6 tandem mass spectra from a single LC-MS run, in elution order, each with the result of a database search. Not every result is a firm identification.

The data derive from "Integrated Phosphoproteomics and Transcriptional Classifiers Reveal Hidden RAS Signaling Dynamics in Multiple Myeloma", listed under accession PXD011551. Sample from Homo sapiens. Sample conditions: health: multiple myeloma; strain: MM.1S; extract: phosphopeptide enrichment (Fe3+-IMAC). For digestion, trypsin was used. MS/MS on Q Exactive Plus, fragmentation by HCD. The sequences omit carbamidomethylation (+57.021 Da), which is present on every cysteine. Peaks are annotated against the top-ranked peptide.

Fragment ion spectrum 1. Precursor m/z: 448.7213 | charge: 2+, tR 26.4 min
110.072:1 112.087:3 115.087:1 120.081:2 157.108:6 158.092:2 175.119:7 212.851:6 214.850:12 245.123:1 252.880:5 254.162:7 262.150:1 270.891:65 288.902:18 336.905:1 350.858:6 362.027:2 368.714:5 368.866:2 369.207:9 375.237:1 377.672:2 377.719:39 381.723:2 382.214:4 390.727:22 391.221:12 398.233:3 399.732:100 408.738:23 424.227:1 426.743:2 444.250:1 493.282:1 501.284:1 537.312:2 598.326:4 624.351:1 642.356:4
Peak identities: y1 175.12, y2 262.15, y3 375.24, b2 254.16, y1-H2O 157.11, y1-NH3 158.09, y2-NH3 245.12, y4-H3PO4 444.25, y6-H3PO4 642.36, b4-H3PO4 424.23, b5-H3PO4 537.31, b6-H3PO4 624.35, p-H3PO4++ 399.73, R-NH3 immonium 112.09
Suggested sequence: RPTS(ph)LSR
Conf.: 80%
Also possible: RPT(ph)SLSR (confidence 20%)
Same sequence; the site is what is uncertain.

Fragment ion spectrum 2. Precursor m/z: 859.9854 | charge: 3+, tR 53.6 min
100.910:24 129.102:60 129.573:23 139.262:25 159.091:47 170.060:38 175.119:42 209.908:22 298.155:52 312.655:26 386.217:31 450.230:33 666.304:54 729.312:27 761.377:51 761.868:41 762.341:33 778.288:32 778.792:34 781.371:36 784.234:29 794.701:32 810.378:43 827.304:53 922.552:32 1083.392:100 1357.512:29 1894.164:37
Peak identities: y1 175.12, y4 450.23, y6 666.30, b3 386.22, b12 1357.51, y21-H3PO4++ 1083.39, b2-NH3 298.16, b14-H3PO4++ 778.29, W immonium 159.09, b14-H3PO4++ 13C 778.79
Suggested sequence: WKAEGHSDDESDS(ph)EGSDSESTSR
Conf.: 30%
Also possible: WKAEGHSDDESDSEGS(ph)DSESTSR (confidence 30%); WKAEGHSDDES(ph)DSEGSDSESTSR (confidence 15%); WKAEGHS(ph)DDESDSEGSDSESTSR (confidence 10%)
Same sequence; the site is what is uncertain.

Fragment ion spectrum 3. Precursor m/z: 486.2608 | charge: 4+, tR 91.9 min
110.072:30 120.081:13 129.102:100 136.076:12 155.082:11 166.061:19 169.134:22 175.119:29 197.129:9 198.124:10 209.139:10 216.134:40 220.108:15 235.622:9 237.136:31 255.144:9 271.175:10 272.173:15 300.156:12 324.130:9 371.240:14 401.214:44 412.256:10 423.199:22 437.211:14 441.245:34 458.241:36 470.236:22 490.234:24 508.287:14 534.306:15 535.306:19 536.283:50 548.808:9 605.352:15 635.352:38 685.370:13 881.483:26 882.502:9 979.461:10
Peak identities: y1 175.12, y3 401.21, y8 979.46, y8++ 490.23, b2 237.14, b4 423.20, b5 536.28, b6 635.35, y4-H3PO4 470.24, y4-H3PO4++ 235.62, y6-H3PO4 685.37, y8-H3PO4 881.48, y8-H3PO4++ 441.25, y10-H3PO4++ 548.81, y11-H3PO4++ 605.35, a2 209.14, a5 508.29, int(PV-CO) 169.13, int(PV) 197.13, int(SK-H2O) 198.12, int(SK) 216.13, int(ADL) 300.16, int(HAD) 324.13, int(SKPV) 412.26, H immonium 110.07
Suggested sequence: VHADLVISKPVSKS(ph)PER
Conf.: 98%
Also possible: none
Error: +2.9 ppm
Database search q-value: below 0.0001

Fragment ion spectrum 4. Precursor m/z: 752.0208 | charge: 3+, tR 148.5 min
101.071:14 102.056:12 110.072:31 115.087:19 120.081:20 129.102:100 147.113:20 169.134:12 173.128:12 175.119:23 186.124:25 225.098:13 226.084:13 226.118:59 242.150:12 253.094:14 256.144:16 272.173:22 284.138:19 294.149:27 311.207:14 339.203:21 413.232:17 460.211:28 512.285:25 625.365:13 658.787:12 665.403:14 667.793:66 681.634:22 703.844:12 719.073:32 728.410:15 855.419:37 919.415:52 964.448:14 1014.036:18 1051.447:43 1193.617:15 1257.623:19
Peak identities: y1 147.11, y2 294.15, y8 919.42, y8++ 460.21, y12 1257.62, y1-H2O 129.10, y8-CH4SO 855.42, y12-CH4SO 1193.62, b2-H2O 225.10, b2-NH3 226.08, a1 101.07
Suggested sequence: QNSTS(ph)LTGKPGALPANLDDM(ox)K
Conf.: 30%
Also possible: QNS(ph)TSLTGKPGALPANLDDM(ox)K (confidence 15%); QNST(ph)SLTGKPGALPANLDDM(ox)K (confidence 10%); QNSTSLT(ph)GKPGALPANLDDM(ox)K (confidence 5%)
Same sequence; the site is what is uncertain.

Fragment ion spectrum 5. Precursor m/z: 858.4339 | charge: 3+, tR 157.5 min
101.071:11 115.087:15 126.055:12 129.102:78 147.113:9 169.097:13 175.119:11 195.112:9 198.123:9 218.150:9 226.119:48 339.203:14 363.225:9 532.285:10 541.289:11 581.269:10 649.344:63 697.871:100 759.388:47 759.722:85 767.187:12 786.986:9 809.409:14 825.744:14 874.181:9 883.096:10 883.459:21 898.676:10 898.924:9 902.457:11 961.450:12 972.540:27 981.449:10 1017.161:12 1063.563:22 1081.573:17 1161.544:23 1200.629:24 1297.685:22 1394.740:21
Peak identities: y1 147.11, y2 218.15, y9 972.54, y11 1200.63, y12 1297.69, y12++ 649.34, y13 1394.74, y13++ 697.87, b9 981.45, y1-H2O 129.10, b11-H3PO4 1081.57, b11-H2O 1161.54, b11-H3PO4++ 541.29, b11-H2O++ 581.27, int(PP) 195.11, int(QP-CO) 198.12, int(QP) 226.12, Q immonium 101.07
Suggested sequence: S(ph)GGRKSLSQPTPPPMPILSQSEAK
Conf.: 55%
Also possible: SGGRKS(ph)LSQPTPPPMPILSQSEAK (confidence 20%); SGGRKSLS(ph)QPTPPPMPILSQSEAK (confidence 15%)
Same sequence; the site is what is uncertain.

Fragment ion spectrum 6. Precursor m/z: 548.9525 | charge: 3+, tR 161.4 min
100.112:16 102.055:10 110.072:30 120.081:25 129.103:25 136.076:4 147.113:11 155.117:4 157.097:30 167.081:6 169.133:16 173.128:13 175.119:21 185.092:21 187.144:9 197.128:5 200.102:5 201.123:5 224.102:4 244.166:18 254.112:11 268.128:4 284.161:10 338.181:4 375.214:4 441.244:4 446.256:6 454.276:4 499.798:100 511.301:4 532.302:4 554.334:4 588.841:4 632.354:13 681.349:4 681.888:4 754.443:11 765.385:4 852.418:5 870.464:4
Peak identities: y1 147.11, y2 244.17, y7 765.39, y8 852.42, y13++ 681.35, b2 185.09, b3 284.16, y1-H2O 129.10, y5-H3PO4 441.24, y6-H3PO4 554.33, y8-H3PO4 754.44, y9-H3PO4++ 446.26, y11-H3PO4++ 532.30, y12-H3PO4++ 588.84, y13-H3PO4++ 632.35, y14-H3PO4++ 681.89, b2-H2O 167.08, a2 157.10, int(HSL) 338.18, H immonium 110.07
Suggested sequence: SPVSLTAHSLIGAS(ph)PK
Conf.: 99%
Also possible: none
Error: +4.4 ppm
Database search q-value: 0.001